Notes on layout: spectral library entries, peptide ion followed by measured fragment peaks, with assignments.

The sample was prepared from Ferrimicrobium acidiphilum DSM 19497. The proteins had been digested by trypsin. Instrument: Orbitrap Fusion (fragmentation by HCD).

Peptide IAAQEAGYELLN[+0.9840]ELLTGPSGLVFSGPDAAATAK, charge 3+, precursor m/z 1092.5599
1035.515   100 <y11>
801.411   72 <y9>
888.445   62 <y10>
1134.581   53 <y12>
745.394   47
1488.773   47 <y16>
1404.672   43 <b13+i>
1546.799   37 <y17+i>
173.408   33
744.393   32 <y8>
1403.669   28 <b13>
1545.797   28 <y17>
1046.518   28 <b10>
1517.747   26 <b14+i>
773.406   25 <y17^2>
1159.605   24 <b11>
759.383   22
1646.865   21 <y18>
1516.736   20 <b14>
933.437   20 <b9>
1305.688   19
1629.829   19 <b15>
1247.676   18 <y13>
1274.611   18 <b12>
702.337   17
885.951   17
1304.697   16 <y14>
824.423   16 <y18^2+i>
513.272   14 <b5>
1499.784   14
804.392   14 <b8>
584.309   14 <b6>
1648.831   13
823.928   12 <y18^2>
561.747   11
390.232   11 <y4>
1033.951   11
820.367   11
866.455   11
1405.030   10
1314.634   10
495.264   10 <b5-H2O>
319.199   10 <y3>
740.458   9
469.511   9
594.328   9
426.198   9 <PDAAA internal>
774.398   9
612.342   9
384.229   9 <b4>
185.129   7 <b2>
Reliability: fairly high, 95%

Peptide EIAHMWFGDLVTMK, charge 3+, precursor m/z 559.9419
763.402   100 <y7>
750.339   59 <b6-H2O>
564.260   40 <b5-H2O>
379.201   36 <y3>
478.270   35 <y4>
361.675   34
706.377   30 <y6>
910.471   29 <y8>
591.353   29 <y5>
433.219   24 <b4-H2O>
1069.454   21 <b9-H2O>
209.103   19 <AH internal>
159.091   17 <imm(W)>
768.349   17 <b6>
722.346   16
581.286   16
375.674   13 <b6-H2O^2>
682.427   12
215.138   12 <a2>
897.410   12 <b7-H2O>
263.139   12
147.112   12 <y1>
278.153   11 <y2>
232.112   11
244.111   10
582.276   10 <b5>
197.128   9
786.448   9
621.283   9
435.211   8
638.307   8
718.343   8 <y12^2>
536.267   7
405.225   7
898.398   7
320.124   7 <FGD internal>
286.139   6 <GDL internal>
715.411   6
1096.543   6 <y9>
1228.581   6 <y10+i>
526.223   6 <AHMW internal>
201.124   6 <VT internal>
1209.598   6
740.359   6 <a6>
1110.532   5
390.244   5
1227.586   5 <y10>
566.786   5
427.198   5
599.289   5
1087.453   5 <b9>
340.144   5 <AHM internal>
659.821   5
745.399   5 <y7-H2O>
1182.544   5 <b10-H2O>
289.133   4
412.699   4
455.185   4 <HMW internal>
370.679   4
644.379   4
452.237   4
617.304   4
617.832   4
1181.594   4
Reliability: high, 99%

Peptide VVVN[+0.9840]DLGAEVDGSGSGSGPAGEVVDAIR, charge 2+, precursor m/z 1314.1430
1630.766   100 <y18>
1515.738   100 <y17>
1987.932   64
1730.855   61 <y19+i>
359.241   56 <y3>
1371.690   54 <y15>
1083.587   53 <y11>
1729.853   50 <y19>
858.476   50 <y8>
1986.953   45 <y22>
474.268   44 <y4>
898.453   44 <b9>
1859.881   44 <y20+i>
542.282   39
1228.641   36 <y13+i>
1027.564   32 <y10+i>
672.413   31 <y6>
1026.556   30 <y10>
769.411   30 <b8>
1227.648   27 <y13>
573.342   27 <y5>
1858.867   25 <y20>
1170.613   24 <y12>
641.343   23 <b6>
997.521   22 <b10>
413.239   21 <b4>
1458.751   21
528.261   20 <b5>
199.143   19 <b2>
344.146   17 <N[+0.9840]DL internal>
Reliability: fairly high, 95%